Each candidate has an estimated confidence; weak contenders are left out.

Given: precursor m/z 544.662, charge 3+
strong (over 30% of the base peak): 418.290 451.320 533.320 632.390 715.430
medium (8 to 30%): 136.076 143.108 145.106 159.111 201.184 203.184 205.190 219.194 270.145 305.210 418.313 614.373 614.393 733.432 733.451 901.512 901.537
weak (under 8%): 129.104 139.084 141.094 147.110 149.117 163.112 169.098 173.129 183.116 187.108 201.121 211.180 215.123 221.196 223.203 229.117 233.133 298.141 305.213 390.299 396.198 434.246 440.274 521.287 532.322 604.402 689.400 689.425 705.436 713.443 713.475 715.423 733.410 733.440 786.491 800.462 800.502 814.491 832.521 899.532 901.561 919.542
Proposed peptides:
- [+304.2054]-IDVTVSVYK[+304.2054] (confident)
PTMs: an iTRAQ 8-plex tag on the N-terminus and an iTRAQ 8-plex tag on K9
Calculated mass: 1630.9755 Da
Intensity explained: 58%
Cleavages seen: 8 of 8
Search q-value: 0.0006
Protein match: Myomesin 2 (MYOM2, A0ABI7VVK2)
Residues: 1470-1478
Taxon: Felis catus
Measured neutral mass: 1630.964 Da
Order not shown by the fragments: none
Peak labels: 136.08 Y immonium; 159.11 int. VS-CO; 169.10 int. VS-H2O; 173.13 int. VT-CO; 187.11 int. VS; 201.12 int. VT; 305.21 whole tag; 390.30 a1; 418.29 b1; 451.32 y1; 533.32 b2; 604.40 a3; 614.37 y2; 632.39 b3; 713.44 y3; 715.43 b4-H2O; 733.44 b4; 814.49 b5-H2O; 832.52 b5; 901.54 b6-H2O; 919.54 b6

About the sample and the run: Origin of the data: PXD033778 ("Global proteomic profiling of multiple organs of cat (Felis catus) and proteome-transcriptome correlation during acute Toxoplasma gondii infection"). The sample was obtained from Felis catus. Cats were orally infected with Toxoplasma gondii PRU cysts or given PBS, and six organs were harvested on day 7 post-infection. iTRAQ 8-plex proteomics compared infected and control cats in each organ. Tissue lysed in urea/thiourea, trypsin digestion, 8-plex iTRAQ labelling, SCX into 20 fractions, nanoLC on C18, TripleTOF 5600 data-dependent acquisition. The protein sample was treated with trypsin for digestion. The mass spectrometer was TripleTOF 5600.